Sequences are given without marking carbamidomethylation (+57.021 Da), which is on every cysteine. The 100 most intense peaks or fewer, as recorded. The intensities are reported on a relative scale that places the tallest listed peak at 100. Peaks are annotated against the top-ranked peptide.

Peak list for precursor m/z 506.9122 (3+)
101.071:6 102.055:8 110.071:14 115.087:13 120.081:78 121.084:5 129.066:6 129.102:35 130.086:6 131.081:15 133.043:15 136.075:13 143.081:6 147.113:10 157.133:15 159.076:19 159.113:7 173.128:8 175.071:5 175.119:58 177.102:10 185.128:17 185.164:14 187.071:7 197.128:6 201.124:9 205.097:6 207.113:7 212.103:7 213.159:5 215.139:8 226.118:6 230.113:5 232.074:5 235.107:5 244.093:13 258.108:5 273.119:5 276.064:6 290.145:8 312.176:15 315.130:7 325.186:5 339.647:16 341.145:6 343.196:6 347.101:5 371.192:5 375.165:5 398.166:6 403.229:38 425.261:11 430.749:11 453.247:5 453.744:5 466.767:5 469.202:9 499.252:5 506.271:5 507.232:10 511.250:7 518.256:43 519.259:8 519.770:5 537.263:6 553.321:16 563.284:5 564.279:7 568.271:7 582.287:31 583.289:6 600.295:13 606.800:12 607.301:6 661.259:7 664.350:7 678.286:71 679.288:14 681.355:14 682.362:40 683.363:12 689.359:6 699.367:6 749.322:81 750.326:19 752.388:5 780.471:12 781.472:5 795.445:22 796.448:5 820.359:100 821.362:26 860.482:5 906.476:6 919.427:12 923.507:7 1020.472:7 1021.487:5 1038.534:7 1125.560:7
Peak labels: y7 (820.359); y6 (749.322); y5 (678.286); y1 (175.119); y4 (518.256); y3 (403.229); b7-H2O (582.287); y7 isotope (821.362); internal-GE-CO (159.076); y6 isotope (750.326); b2 (185.128); y5^2 (339.647); a2 (157.133); imm(C(cam)) (133.043); b8-H2O (681.355); y5 isotope (679.288); internal-AA-CO (115.087); internal-GEG (244.093); b7 (600.295); y8 (919.427); internal-TV (201.124); y2 (290.145); y4 isotope (519.259); imm(E) (102.055); internal-TV-CO (173.128); internal-AGEG (315.130); internal-GE (187.071); y9 (1020.472); internal-GAT-H2O (212.103); y5-NH3 (661.259); b8 (699.367); internal-CD (276.064); b7-H2O isotope (583.289); internal-AG-CO (101.071); internal-AA (143.081); a4 (343.196); internal-AG (129.066); internal-GAT (230.113); internal-ACD (347.101); internal-AGE (258.108); y6^2 (375.165); y2-NH3 (273.119); b9-H2O (752.388); b6 (499.252); b4 (371.192); internal-AC (232.074)
Putative peptide: LAGEGATVAACDLDR
Reliability: secure
Runners-up: nothing close
Chemical formula: C61H103N19O24S
Calculated monoisotopic mass: 1517.7144 Da
Cleavages seen: 11 of 14
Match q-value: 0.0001
Protein match: (3R)-3-hydroxyacyl-CoA dehydrogenase (HSD17B8, Q92506)
Residues: 31-45
Species: Homo sapiens

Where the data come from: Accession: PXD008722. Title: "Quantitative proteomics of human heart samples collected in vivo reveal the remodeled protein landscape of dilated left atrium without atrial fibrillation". The origin of the sample is Homo sapiens. Protease for the digest: trypsin. Instrument = Q Exactive; fragmentation = HCD.